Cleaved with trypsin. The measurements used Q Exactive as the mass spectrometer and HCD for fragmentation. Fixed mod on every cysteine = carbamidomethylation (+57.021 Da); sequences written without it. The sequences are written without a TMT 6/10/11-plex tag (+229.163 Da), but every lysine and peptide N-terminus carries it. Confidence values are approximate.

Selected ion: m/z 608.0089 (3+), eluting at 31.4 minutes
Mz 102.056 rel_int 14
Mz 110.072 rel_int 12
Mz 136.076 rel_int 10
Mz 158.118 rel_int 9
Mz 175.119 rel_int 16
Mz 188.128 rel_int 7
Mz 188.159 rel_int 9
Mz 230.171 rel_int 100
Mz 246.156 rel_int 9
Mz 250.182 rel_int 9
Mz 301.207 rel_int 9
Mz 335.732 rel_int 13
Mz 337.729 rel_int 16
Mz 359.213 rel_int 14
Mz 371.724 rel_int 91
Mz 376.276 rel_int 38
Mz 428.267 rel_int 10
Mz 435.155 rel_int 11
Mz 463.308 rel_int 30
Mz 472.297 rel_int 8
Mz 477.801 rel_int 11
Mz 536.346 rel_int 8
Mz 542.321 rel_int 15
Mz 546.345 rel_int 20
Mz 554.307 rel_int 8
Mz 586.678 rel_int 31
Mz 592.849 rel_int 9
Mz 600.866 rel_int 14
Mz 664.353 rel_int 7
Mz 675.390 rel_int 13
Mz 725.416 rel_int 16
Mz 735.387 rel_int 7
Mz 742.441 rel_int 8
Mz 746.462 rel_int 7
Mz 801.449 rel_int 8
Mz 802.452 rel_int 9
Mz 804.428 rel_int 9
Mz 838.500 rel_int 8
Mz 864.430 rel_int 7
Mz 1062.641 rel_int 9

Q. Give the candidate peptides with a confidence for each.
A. IRQDIVEEM(+15.99)SK
Reliability: 0.99

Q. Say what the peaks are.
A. E immonium 102.06 | tag ion 230.17 | b2(2+) 250.18 | b4(2+) 371.72 | y1 376.28 | b5(2+) 428.27 | y2 463.31 | b6(2+) 477.80 | b7(2+) 542.32 | y3-CH4SO 546.35 | precursor-CH4SO(3+) 586.68 | y4-CH4SO 675.39 | b4-NH3 725.42 | b4 742.44 | y5-CH4SO 804.43 | b5-NH3 838.50